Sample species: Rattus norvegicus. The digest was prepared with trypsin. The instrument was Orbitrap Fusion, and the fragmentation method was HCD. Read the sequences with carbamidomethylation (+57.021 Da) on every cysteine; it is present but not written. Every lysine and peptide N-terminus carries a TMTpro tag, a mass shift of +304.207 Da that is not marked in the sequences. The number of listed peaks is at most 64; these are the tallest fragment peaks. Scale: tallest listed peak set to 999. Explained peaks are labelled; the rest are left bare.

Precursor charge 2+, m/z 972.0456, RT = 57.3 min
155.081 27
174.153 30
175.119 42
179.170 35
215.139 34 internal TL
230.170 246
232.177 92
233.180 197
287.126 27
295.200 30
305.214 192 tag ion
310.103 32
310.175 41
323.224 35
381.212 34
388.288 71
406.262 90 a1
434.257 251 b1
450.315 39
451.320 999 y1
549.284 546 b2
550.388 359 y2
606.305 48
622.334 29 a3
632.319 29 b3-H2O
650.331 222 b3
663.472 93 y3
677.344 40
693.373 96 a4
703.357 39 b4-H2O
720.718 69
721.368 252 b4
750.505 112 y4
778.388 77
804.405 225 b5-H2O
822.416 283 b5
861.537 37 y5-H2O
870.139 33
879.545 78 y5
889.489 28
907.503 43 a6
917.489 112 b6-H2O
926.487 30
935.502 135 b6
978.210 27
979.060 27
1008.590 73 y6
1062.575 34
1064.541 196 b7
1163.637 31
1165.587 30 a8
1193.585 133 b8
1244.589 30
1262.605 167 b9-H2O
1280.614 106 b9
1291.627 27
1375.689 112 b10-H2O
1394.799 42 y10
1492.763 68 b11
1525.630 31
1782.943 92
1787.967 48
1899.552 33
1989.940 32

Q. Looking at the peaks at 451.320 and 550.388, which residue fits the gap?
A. Measured gap 99.068 versus residue mass 99.068: a match to valine (V).

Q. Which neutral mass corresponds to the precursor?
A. The neutral mass is 1942.077 Da, from (m/z − 1.00728) × 2.

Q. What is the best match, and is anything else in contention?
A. EDTATLEESLVK
Confidence: 99%
Not ruled out: none

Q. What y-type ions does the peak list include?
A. y1, y2, y3, y4, y5, y6 and y10.